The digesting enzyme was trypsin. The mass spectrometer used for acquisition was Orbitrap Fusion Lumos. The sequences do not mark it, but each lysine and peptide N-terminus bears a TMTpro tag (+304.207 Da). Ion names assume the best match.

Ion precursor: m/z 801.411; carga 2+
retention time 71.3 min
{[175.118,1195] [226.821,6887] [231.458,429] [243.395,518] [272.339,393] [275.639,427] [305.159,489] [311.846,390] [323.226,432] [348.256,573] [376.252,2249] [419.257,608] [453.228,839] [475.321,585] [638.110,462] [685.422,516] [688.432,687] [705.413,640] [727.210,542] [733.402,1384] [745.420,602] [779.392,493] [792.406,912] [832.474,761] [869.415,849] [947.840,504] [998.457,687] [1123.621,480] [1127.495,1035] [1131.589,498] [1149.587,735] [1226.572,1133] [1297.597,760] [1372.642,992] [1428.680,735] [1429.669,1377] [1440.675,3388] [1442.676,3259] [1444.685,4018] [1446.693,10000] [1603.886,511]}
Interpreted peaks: {"y1": 175.118, "y3": 453.228, "y7": 869.415, "y8": 998.457, "y9": 1127.495, "y10": 1226.572, "b1": 376.252, "b2": 475.321, "b4": 733.402, "b5": 832.474, "b8": 1149.587, "y2-NH3": 305.159, "b8-H2O": 1131.589, "a1": 348.256, "prec-H2O^2": 792.406}
What it could be:
1. AVEQ[Deamidated]VSTEMFR	firm, 99%
Modified residues: deamidation on Q4
Elemental formula: C63[13C]7H113N15[15N]2O23S
Calculated mass: 1600.8091 Da
Cleavages seen: 7 of 10
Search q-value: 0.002
Stretches of unproven order: S6-E8, M9-F10